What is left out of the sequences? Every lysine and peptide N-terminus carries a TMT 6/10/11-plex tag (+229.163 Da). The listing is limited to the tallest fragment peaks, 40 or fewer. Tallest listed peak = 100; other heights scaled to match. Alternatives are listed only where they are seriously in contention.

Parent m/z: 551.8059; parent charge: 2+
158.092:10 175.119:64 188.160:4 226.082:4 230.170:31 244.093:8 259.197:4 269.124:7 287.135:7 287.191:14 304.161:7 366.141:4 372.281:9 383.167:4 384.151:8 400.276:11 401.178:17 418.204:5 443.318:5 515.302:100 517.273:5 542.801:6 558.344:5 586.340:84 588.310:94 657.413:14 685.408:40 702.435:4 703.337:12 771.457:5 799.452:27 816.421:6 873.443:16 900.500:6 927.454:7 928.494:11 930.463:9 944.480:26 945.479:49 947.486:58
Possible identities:
#1 GLDAVNER (prob. 99%)
PTMs: only the fixed ones | Molecular formula: C43[13C]4H80N13[15N]O16 | Calculated monoisotopic mass: 1101.5981 Da | Precursor error: -0.8 ppm | Explained intensity: 75% | Bonds covered: 7 of 7 | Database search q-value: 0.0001 | Observed mass: 1101.597 Da
Peaks accounted for: 175.12 = y1; 304.16 = y2; 418.20 = y3; 517.27 = y4; 588.31 = y5; 703.34 = y6; 816.42 = y7; 287.19 = b1; 400.28 = b2; 515.30 = b3; 586.34 = b4; 685.41 = b5; 799.45 = b6; 928.49 = b7; 158.09 = y1-NH3; 287.14 = y2-NH3; 401.18 = y3-NH3; 259.20 = a1; 372.28 = a2; 558.34 = a4; 657.41 = a5; 771.46 = a6; 900.50 = a7; 542.80 = precursor-H2O++; 226.08 = internal-NE-H2O; 244.09 = internal-NE; 230.17 = whole tag

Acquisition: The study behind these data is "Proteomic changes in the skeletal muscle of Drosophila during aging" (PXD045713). Biological source: Drosophila melanogaster. Sample conditions: run type: fraction series; strain: w1118; material: thorax (skeletal muscle), male; mixed conditions: age 1 week and 8 weeks; fraction: 6. Protein cleavage by trypsin. Mass spectrometer: Orbitrap Fusion. Fragmentation method: HCD.